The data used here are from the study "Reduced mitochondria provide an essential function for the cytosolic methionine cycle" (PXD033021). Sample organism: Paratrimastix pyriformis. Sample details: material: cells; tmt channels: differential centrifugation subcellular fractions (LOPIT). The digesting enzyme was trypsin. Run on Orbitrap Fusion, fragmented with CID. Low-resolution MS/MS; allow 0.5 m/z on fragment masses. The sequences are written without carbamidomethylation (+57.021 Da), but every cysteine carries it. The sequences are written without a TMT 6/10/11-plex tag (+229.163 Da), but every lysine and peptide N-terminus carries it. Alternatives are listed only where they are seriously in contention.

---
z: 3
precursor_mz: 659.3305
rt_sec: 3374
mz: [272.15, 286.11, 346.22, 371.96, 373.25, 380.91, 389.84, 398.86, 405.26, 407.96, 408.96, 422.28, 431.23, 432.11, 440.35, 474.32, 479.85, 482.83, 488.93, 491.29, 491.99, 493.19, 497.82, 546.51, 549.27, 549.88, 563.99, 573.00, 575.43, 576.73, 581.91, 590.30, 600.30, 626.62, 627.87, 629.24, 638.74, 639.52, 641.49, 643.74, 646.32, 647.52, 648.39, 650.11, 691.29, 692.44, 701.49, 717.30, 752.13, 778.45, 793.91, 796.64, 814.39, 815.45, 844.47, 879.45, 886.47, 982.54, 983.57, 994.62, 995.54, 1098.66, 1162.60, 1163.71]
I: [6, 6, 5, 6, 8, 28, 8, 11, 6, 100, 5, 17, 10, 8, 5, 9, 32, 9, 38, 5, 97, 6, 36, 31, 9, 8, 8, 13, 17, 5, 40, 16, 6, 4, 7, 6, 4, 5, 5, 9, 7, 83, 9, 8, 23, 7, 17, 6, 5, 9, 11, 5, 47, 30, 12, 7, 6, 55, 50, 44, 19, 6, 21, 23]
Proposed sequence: DSSATSTDPAPAATTTPR (prob. 99%)
Mods: only the fixed ones
Formula: C78[13C]4H135N22[15N]O33
Mass error: -0.0 ppm
Explained intensity: 60%
Cleavages seen: 13 of 17
Taxon: Paratrimastix pyriformis
Residues whose order the peaks leave open: D1-A4, P17-R18
Interpreted peaks: 272.15 y2, 373.25 y3, 407.96 y8^2, 474.32 y4, 482.83 y10-H2O^2, 491.29 a3, 491.99 y10^2, 497.82 b8^2, 546.51 b9^2, 549.27 y11^2, 573.00 b10-H2O^2, 575.43 y5, 581.91 b10^2, 590.30 b4, 629.24 y6-NH3, 643.74 y13^2, 646.32 y6, 691.29 b5, 701.49 b13^2, 717.30 y7, 752.13 b14^2, 778.45 b6, 814.39 y8, 815.45 y8 M+1, 879.45 b7, 982.54 y10, 994.62 b8, 995.54 b8 M+1, 1162.60 b10